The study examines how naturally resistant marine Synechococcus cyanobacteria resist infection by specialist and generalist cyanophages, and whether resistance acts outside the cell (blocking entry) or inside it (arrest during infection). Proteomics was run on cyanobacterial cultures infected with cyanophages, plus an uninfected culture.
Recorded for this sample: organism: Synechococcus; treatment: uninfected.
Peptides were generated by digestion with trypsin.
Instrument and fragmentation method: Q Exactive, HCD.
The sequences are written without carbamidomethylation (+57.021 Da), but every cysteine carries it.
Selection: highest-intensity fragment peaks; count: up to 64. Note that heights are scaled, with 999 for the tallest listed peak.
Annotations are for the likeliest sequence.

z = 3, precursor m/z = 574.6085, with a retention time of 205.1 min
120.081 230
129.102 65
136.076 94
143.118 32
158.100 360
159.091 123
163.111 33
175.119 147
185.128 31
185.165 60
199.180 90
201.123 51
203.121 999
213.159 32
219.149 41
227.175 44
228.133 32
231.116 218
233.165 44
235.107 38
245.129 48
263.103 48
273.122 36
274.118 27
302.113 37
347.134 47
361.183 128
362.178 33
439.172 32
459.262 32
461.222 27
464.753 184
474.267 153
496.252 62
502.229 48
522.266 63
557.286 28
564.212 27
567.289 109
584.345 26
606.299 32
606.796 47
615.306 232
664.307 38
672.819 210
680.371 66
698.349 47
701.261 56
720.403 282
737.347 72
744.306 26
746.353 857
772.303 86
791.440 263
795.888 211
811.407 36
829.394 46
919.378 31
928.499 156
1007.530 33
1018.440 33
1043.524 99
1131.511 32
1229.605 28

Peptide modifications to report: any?
Negative.

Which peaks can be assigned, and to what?
y1 +R 175.119; y3 +GE 361.183; y4 +L 474.267; y6 +FV 720.403; y7 +A 791.440; y8 +H 928.499; y8(2+) 464.753; y9 +D 1043.524; y9(2+) 522.266; y10 +W 1229.605; y10(2+) 615.306; y11(2+) +D 672.819; y12(2+) +F 746.353; y13(2+) +V 795.888; b2 +MV 231.116; y10-18(2+) 606.299; y10-17(2+) 606.796; y11-17(2+) 664.307; y12-18(2+) 737.347; a2 203.121; internal VL-28 185.165; internal VL 213.159; internal FD-28 235.107; internal FD 263.103; internal DW-28 274.118; internal DW 302.113; internal WDH 439.172; internal FDWD 564.212; imm. F 120.081; imm. W 159.091

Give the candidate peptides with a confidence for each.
{"MVFDWDHAFVLGER": "near certain"}

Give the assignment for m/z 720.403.
The signal at m/z 720.403 is annotated y6: the last 6 residues (FVLGER), charge 1+.